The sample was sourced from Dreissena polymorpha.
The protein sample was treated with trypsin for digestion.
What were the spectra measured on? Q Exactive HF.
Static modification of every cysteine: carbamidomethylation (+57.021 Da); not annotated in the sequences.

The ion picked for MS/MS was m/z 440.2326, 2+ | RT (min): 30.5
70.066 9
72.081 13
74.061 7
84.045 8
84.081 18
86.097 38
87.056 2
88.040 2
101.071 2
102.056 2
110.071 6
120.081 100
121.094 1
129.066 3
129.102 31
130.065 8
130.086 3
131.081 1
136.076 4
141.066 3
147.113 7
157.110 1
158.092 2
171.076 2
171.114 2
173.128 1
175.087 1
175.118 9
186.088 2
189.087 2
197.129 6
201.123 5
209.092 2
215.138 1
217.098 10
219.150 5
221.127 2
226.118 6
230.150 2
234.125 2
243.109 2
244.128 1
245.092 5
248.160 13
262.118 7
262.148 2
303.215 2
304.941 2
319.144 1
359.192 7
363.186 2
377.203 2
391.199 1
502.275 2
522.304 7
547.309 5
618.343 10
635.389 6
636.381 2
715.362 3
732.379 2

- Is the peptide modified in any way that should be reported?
  No.

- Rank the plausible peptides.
  1. FNAGIETK (0.99)

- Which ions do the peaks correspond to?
  147.113: y1 | 248.160: y2 | 377.203: y3 | 547.309: y5 | 618.343: y6 | 262.118: b2 | 129.102: y1-H2O | 130.086: y1-NH3 | 230.150: y2-H2O | 359.192: y3-H2O | 715.362: y7-NH3 | 245.092: b2-NH3 | 234.125: a2 | 101.071: int AG-CO | 129.066: int AG | 158.092: int NA-CO | 171.114: int GI | 186.088: int NA | 243.109: int NAG | 74.061: imm T | 84.045: imm E-H2O | 84.081: imm K-NH3 | 86.097: imm L/I | 87.056: imm N | 102.056: imm E | 120.081: imm F

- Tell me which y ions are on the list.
  y1, y2, y3, y5 and y6.